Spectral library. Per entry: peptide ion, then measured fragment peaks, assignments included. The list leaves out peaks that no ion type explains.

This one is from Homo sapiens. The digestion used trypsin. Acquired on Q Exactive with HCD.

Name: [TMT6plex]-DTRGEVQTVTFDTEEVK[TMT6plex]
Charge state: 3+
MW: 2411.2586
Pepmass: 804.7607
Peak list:
[120.081,15] [imm F],
[230.170,56] [cleaved tag],
[345.197,43] [b1],
[376.275,100] [y1],
[394.708,24] [b5^2],
[475.344,69] [y2],
[508.272,59] [b7^2],
[549.790,31] [b8-H2O^2],
[558.795,78] [b8^2],
[604.386,60] [y3],
[608.329,50] [b9^2],
[649.847,39] [b10-H2O^2],
[658.853,46] [b10^2],
[733.429,33] [y4],
[771.383,25] [b5-NH3],
[789.901,79] [b12^2],
[798.756,18] [prec-H2O^3],
[834.476,69] [y5],
[870.452,18] [b6-NH3],
[904.946,17] [b14^2],
[949.502,46] [y6],
[969.465,19] [b15^2],
[1034.540,18] [y16^2],
[1096.572,36] [y7],
[1197.619,41] [y8]
//
Posterior probability: 99%

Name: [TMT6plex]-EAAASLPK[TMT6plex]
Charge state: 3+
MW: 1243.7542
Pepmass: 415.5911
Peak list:
[230.170,86] [cleaved tag],
[237.167,30] [y2^2],
[359.212,22] [b1],
[376.275,62] [y1],
[430.250,23] [b2],
[473.295,9] [a3],
[473.328,100] [y2],
[501.287,43] [b3],
[544.326,4] [a4],
[572.324,42] [b4],
[631.360,11] [a5],
[641.345,43] [b5-H2O],
[659.356,32] [b5]
//
Posterior probability: 99%

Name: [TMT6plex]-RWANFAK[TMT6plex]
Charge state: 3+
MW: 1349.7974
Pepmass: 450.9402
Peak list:
[120.081,38] [imm F],
[159.092,13] [imm W],
[230.170,100] [cleaved tag],
[376.275,99] [y1],
[379.219,11] [b4^2],
[447.312,38] [y2],
[488.272,7] [b6^2],
[555.323,22] [b2-NH3],
[594.381,16] [y3],
[626.361,22] [b3-NH3],
[740.408,18] [b4-NH3],
[757.429,10] [b4]
//
Posterior probability: 98%

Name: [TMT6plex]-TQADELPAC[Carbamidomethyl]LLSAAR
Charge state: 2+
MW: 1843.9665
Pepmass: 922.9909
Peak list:
[175.119,45] [y1],
[230.170,100] [cleaved tag],
[303.223,16] [a1],
[329.128,25] [int(PAC[Carbamidomethyl])],
[331.218,44] [b1],
[404.227,12] [y4],
[442.210,12] [int(LPAC[Carbamidomethyl])],
[459.276,37] [b2],
[530.312,13] [b3],
[645.341,75] [b4],
[746.388,17] [a5],
[774.383,75] [b5],
[859.469,17] [a6],
[887.466,84] [b6],
[914.477,22] [prec-NH3^2],
[958.514,63] [y9],
[1055.552,19] [b8],
[1071.600,25] [y10],
[1200.643,46] [y11],
[1386.707,20] [y13],
[1514.767,18] [y14]
//
Posterior probability: 99%

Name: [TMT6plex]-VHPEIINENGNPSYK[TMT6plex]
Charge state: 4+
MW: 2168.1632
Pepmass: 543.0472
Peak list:
[136.076,11] [imm Y],
[157.097,11] [int(PS-CO)],
[185.092,9] [int(PS)],
[199.108,8] [int(PE-CO)],
[226.082,8] [int(NE-H2O)],
[227.103,17] [int(PE)],
[230.170,44] [cleaved tag],
[244.093,9] [int(NE)],
[301.244,12] [a1],
[329.239,29] [b1],
[340.187,14] [int(PEI)],
[346.700,100] [b4^2],
[362.215,19] [y4^2],
[376.276,58] [y1],
[403.242,60] [b5^2],
[438.303,14] [a2],
[459.782,11] [b6^2],
[466.297,91] [b2],
[516.805,14] [b7^2],
[539.339,56] [y2],
[581.326,12] [b8^2],
[626.371,55] [y3],
[664.400,5] [a4],
[692.393,28] [b4],
[723.424,43] [y4],
[777.486,7] [a5],
[805.477,21] [b5],
[918.561,9] [b6]
//
Posterior probability: 99%